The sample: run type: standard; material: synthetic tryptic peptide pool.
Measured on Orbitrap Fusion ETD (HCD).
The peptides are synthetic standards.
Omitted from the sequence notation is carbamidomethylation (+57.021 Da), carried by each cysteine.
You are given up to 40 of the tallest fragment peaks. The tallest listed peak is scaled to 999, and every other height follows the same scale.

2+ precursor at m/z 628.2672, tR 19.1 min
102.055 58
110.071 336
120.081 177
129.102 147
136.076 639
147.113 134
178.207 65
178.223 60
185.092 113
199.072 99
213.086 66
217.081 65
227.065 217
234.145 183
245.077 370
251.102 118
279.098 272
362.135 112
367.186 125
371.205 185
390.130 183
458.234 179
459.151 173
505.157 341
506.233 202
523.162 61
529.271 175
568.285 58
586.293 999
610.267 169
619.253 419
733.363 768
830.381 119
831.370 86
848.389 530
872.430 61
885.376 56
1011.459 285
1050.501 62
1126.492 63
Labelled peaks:
- 147.113: y1
- 234.145: y2
- 371.205: y3
- 458.234: y4
- 529.271: y5
- 586.293: y6
- 733.363: y7
- 367.186: y7^2
- 848.389: y8
- 1011.459: y9
- 506.233: y9^2
- 1126.492: y10
- 245.077: b2
- 523.162: b4
- 129.102: y1-18
- 568.285: y6-18
- 830.381: y8-18
- 831.370: y8-17
- 227.065: b2-18
- 390.130: b3-18
- 505.157: b4-18
- 102.055: a1
- 217.081: a2
- 619.253: prec-18^2
- 251.102: int. DY-28
- 279.098: int. DY
- 110.071: imm(H)
- 120.081: imm(F)
- 136.076: imm(Y)
What it could be: {"EDYDFGASHSK": "99%"}
PTMs: none
Precursor error: +3.6 ppm
Backbone bonds with an ion: 10 of 10
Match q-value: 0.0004
Peptide ends: one end was not made by the enzyme